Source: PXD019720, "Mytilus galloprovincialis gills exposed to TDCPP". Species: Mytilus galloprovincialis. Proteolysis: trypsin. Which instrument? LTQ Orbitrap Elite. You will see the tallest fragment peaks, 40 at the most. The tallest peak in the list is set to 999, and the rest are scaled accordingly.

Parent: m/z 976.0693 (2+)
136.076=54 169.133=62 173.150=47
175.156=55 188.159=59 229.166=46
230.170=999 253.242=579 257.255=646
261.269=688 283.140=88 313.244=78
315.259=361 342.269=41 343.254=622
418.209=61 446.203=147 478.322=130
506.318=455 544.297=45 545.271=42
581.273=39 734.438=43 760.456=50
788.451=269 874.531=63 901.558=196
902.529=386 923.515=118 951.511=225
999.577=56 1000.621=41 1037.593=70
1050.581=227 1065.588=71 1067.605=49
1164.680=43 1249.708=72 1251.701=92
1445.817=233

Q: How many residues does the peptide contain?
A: 13 residues long.

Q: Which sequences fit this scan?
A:
* [TMT6plex]-LYPANYVK[TMT6plex]PVSEL | confident

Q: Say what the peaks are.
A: 136.076 is imm Y; 230.170 is cleaved tag; 283.140 is internal-PAN; 315.259 is a1; 343.254 is b1; 446.203 is internal-YPAN; 478.322 is a2; 506.318 is b2; 544.297 is y5; 545.271 is internal-PANYV; 734.438 is internal-NYVK[TMT6plex]; 760.456 is a5; 788.451 is b5; 901.558 is y6; 902.529 is internal-PANYVK[TMT6plex]; 923.515 is a6; 951.511 is b6; 1000.621 is y7; 1050.581 is b7; 1445.817 is y11

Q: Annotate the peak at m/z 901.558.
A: At m/z 901.558 the ion is y6, which denotes the last 6 residues (KPVSEL), charge 1+.

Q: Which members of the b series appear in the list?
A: b1, b2, b5, b6 and b7.

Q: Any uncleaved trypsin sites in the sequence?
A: Missed sites: 0.